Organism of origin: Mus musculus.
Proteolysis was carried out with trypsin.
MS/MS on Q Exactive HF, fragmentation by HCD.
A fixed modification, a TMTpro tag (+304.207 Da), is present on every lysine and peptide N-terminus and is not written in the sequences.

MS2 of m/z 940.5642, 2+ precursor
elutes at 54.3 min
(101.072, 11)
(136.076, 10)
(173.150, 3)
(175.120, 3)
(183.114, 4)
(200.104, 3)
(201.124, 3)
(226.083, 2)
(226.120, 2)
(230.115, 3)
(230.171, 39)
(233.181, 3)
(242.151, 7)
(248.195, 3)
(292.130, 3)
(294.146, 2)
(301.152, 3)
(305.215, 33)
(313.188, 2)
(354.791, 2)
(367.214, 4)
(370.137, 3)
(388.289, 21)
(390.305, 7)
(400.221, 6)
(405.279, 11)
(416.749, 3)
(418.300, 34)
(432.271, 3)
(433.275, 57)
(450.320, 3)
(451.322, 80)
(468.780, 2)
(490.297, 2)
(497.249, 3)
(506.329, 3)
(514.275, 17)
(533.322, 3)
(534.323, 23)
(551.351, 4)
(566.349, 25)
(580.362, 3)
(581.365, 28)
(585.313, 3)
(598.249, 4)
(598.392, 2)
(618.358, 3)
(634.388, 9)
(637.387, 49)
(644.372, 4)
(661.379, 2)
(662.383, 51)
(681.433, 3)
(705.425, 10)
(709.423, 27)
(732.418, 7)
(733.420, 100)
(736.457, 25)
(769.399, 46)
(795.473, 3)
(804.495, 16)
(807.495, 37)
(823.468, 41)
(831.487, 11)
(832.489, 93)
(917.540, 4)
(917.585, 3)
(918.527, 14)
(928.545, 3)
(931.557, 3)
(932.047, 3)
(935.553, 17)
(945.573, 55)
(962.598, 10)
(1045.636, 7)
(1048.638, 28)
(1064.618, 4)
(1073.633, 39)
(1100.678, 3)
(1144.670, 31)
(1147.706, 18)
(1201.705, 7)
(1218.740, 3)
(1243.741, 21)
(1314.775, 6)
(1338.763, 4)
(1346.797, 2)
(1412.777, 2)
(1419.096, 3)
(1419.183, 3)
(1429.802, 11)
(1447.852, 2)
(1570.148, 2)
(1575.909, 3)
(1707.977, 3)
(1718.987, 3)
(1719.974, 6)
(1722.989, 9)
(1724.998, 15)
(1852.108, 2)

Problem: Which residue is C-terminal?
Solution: That is lysine (K).

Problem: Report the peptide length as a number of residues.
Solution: The peptide has 12 residues.

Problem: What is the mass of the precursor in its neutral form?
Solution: Subtract 1.00728 from the m/z and multiply the result by 2: 1879.114 Da.

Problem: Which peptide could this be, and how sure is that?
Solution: QTQAVLQAVADK
Conf.: very strong, 99%

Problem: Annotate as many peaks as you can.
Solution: 733.420 is b4; 832.489 is b5; 451.322 is y1; 433.275 is b1; 945.573 is b6; 662.383 is b3; 637.387 is y3; 1073.633 is b7; 807.495 is y5; 305.215 is cleaved tag; 1144.670 is b8; 1048.638 is y7; 736.457 is y4; 566.349 is y2; 534.323 is b2; 1243.741 is b9; 1147.706 is y8; 935.553 is y6; 804.495 is a5; 918.527 is y6-NH3; 1429.802 is b11; 405.279 is a1; 101.072 is Imm-Q; 705.425 is a4; 634.388 is a3; 1045.636 is a7; 242.151 is internal-LQ; 1314.775 is b10; 400.221 is internal-TQAV; 917.540 is y6-H2O; 644.372 is b3-H2O; 931.557 is parent-H2O++; 928.545 is b6-NH3; 200.104 is internal-QA; 506.329 is a2; 301.152 is internal-TQA; 230.115 is internal-TQ; 932.047 is parent-NH3++; 1218.740 is y9; 1447.852 is y11; 1346.797 is y10; 1412.777 is b11-NH3; 313.188 is internal-LQA

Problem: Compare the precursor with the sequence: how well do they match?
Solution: We calculate m/z 940.5585, so the error is +6.1 ppm.

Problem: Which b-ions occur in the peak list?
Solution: b1, b2, b3, b4, b5, b6, b7, b8, b9, b10 and b11.

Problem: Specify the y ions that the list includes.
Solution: y1, y2, y3, y4, y5, y6, y7, y8, y9, y10 and y11.